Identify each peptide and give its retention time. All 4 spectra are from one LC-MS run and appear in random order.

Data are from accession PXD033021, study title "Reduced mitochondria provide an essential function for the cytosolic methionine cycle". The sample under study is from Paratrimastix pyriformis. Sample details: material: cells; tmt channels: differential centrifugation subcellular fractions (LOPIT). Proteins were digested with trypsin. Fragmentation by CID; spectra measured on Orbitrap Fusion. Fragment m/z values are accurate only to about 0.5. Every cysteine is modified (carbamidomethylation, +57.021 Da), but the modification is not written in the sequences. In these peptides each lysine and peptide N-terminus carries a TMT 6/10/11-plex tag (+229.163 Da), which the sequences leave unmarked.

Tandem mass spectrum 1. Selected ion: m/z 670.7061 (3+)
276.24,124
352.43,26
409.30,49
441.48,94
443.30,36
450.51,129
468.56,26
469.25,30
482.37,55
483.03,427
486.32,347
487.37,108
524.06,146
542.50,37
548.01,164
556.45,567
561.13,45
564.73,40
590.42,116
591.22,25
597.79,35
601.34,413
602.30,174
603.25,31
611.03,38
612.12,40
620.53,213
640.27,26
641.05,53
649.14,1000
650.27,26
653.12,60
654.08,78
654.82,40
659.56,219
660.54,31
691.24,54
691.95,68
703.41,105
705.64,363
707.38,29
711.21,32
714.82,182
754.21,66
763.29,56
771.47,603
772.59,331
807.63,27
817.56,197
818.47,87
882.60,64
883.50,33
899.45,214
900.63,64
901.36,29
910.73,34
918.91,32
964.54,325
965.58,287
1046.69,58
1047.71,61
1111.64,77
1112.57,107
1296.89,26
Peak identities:
- y4, 486.32
- y5, 601.34
- y7, 771.47
- y8, 899.45
- y8^2, 450.51
- y9, 1046.69
- y9^2, 524.06
- b2, 443.30
- b3, 590.42
- b4, 703.41
- b5, 817.56
- b6, 964.54
- b6^2, 483.03
- b7, 1111.64
- b7^2, 556.45
- b8^2, 620.53
- b9^2, 649.14
- b10^2, 705.64
- y4-NH3, 469.25
- y8-H2O^2, 441.48
- y4 iso1, 487.37
- y5 iso1, 602.30
- y7 iso1, 772.59
- b5 iso1, 818.47
- y8 iso1, 900.63
Assignment: NVFLNFFQGIDPTLR - 99%
Recorded at 170.6 min

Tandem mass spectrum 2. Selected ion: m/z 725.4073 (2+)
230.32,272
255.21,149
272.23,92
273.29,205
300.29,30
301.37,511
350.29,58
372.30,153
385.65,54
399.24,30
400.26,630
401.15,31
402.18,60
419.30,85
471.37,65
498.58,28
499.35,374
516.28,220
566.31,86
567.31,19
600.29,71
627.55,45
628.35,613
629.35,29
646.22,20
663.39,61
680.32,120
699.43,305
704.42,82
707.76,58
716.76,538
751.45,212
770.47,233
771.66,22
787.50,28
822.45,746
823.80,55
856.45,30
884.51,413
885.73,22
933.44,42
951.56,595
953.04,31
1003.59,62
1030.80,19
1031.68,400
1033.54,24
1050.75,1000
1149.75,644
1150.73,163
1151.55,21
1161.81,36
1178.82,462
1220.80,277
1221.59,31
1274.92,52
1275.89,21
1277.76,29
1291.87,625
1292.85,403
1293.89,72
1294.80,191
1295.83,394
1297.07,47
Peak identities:
- y2, 272.23
- y3, 419.30
- y4, 566.31
- y5, 680.32
- y6, 751.45
- y7, 822.45
- y8, 951.56
- y9, 1050.75
- y10, 1149.75
- b1, 301.37
- b2, 400.26
- b3, 499.35
- b4, 628.35
- b5, 699.43
- b6, 770.47
- b7, 884.51
- b8, 1031.68
- b9, 1178.82
- y2-NH3, 255.21
- y3-NH3, 402.18
- y5-NH3, 663.39
- y8-H2O, 933.44
- y9-NH3, 1033.54
- b9-NH3, 1161.81
- a1, 273.29
- a2, 372.30
- a3, 471.37
- a4, 600.29
- a8, 1003.59
- parent-H2O^2, 716.76
- b2 iso1, 401.15
- y4 iso1, 567.31
- b4 iso1, 629.35
- b6 iso1, 771.66
- y10 iso1, 1150.73
Assignment: AVVEAANFFPR - 99%
Recorded at 112.9 min

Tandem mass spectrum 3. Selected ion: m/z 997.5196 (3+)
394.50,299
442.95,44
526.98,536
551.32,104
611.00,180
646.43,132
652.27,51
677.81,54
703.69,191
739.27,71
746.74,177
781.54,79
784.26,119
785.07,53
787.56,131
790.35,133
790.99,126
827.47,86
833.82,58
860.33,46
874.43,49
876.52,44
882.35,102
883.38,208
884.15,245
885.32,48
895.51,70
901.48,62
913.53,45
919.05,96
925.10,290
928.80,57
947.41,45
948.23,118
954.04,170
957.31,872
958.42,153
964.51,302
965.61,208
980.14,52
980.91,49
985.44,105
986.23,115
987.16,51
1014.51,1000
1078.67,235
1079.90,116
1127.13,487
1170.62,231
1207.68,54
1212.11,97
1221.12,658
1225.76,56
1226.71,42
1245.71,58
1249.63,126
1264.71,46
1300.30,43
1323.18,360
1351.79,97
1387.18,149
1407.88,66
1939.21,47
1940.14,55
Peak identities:
- y6, 551.32
- y7, 652.27
- y8, 739.27
- y10, 964.51
- y11, 1078.67
- y12, 1225.76
- b3, 787.56
- b3^2, 394.50
- b4^2, 442.95
- b6^2, 526.98
- b8^2, 611.00
- b9^2, 646.43
- b10^2, 703.69
- b12^2, 790.35
- b13^2, 883.38
- b14^2, 957.31
- b15^2, 1014.51
- b19^2, 1221.12
- b20^2, 1249.63
- b21^2, 1323.18
- b23^2, 1387.18
- y10-NH3, 947.41
- y12-H2O, 1207.68
- b12-H2O^2, 781.54
- b14-H2O^2, 948.23
- b19-H2O^2 or b19-NH3^2, 1212.11
- y10 iso1, 965.61
- y12 iso1, 1226.71
Assignment: KAEPPAPAANSSWFNPQSTGFGASL - 99%
Recorded at 133.0 min

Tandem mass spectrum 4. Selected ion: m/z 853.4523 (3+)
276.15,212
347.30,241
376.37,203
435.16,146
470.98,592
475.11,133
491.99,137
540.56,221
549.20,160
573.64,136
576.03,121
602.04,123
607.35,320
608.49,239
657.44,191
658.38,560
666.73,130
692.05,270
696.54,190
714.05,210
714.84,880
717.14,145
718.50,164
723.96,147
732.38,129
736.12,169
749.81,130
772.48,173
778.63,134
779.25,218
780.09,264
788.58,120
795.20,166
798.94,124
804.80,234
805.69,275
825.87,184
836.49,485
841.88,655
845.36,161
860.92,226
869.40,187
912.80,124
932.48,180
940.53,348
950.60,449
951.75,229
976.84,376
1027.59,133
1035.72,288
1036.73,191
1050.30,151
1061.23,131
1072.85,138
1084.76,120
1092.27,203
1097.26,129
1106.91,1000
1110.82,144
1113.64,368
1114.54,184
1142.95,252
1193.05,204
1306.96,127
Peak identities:
- y2, 276.15
- y3, 347.30
- y5, 607.35
- y8, 950.60
- y9, 1113.64
- y15^2, 845.36
- b7, 869.40
- b8, 940.53
- b9, 1027.59
- b12^2, 666.73
- b14^2, 804.80
- b17^2, 976.84
- b18^2, 1050.30
- b19^2, 1106.91
- y8-H2O, 932.48
- y15-H2O^2, 836.49
- b8^2 or b3, 470.98
- y11^2 or a5, 657.44
- y8 iso1, 951.75
Assignment: VAAVDALASSMSLYDVEFLATR - 99%
Recorded at 176.5 min